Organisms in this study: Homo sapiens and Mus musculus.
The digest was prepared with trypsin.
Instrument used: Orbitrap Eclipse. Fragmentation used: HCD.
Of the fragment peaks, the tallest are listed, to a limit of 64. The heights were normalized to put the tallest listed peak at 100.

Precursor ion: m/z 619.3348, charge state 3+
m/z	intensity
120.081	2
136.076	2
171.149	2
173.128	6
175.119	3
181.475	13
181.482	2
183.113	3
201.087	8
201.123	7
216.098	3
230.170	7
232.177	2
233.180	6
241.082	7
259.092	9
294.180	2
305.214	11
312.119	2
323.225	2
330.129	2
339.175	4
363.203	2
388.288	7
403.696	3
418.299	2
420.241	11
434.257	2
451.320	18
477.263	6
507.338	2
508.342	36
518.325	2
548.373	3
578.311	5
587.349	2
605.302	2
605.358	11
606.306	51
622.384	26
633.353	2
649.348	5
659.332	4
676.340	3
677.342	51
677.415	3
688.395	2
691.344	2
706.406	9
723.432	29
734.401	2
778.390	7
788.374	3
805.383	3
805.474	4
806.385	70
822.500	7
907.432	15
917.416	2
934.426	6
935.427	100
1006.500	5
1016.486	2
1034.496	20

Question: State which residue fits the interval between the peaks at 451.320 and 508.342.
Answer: The match is glycine (G): gap 57.022, residue mass 57.021.

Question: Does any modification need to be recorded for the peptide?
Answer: Yes, report a TMTpro tag on the N-terminus and a TMTpro tag on K12.

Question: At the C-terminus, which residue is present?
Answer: K (lysine).

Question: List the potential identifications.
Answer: [TMTpro]-DGEAEEVVTNGK[TMTpro]
Confidence: 99%

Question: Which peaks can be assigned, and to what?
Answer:
935.427  b6
806.385  b5
677.342  b4
606.306  b3
508.342  y2
723.432  y4
622.384  y3
1034.496  b7
451.320  y1
907.432  a6
305.214  cleaved tag
605.358  y3-NH3
420.241  b1
706.406  y4-NH3
259.092  int(EE)
201.087  int(EA)
201.123  int(VT)
822.500  y5
241.082  int(EE-H2O)
778.390  a5
477.263  b2
173.128  int(VT-CO)
578.311  a3
649.348  a4
1006.500  a7
659.332  b4-H2O
805.474  y5-NH3
183.113  int(VT-H2O)
788.374  b5-H2O
216.098  int(TN)
917.416  b6-H2O
330.129  int(EAE)
312.119  int(EAE-H2O)
1016.486  b7-H2O

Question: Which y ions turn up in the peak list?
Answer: y1, y2, y3, y4 and y5.

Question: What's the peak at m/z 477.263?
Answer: For m/z 477.263, the assignment is b2: the first 2 residues (DG), charge 1+.